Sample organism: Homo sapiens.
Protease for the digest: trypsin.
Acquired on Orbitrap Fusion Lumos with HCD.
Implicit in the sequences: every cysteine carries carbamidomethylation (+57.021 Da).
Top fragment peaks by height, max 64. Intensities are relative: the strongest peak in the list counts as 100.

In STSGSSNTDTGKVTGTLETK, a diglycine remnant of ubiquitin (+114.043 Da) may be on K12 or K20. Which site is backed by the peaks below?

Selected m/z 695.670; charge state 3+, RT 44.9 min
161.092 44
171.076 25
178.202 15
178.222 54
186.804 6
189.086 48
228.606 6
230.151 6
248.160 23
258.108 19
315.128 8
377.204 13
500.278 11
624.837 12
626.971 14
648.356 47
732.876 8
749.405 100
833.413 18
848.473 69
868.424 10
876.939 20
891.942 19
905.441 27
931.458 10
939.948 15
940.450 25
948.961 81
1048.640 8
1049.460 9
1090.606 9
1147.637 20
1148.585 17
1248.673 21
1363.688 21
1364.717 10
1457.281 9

Looking at y6+ at 648.356, y7+ at 749.405 and y8+ at 848.473, the match is with K12, not with K20. The modification is assigned to K12: STSGSSNTDTGK[GG]VTGTLETK.

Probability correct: 99%
Labelled peaks: a2+ 161.092, b2-H2O+ 171.076, b2+ 189.086, y2-H2O+ 230.151, y2+ 248.160, b3-H2O+ 258.108, b4-H2O+ 315.128, y3+ 377.204, int. TGK[GG]V 500.278, y11++ 624.837, y6+ 648.356, y13++ 732.876, y7+ 749.405, y15++ 833.413, y8+ 848.473, y16-NH3++ 868.424, y16++ 876.939, y17++ 905.441, y18-H2O++ 939.948, y18-NH3++ 940.450, y18++ 948.961, y9+ 1090.606, y10+ 1147.637, y11+ 1248.673, y12+ 1363.688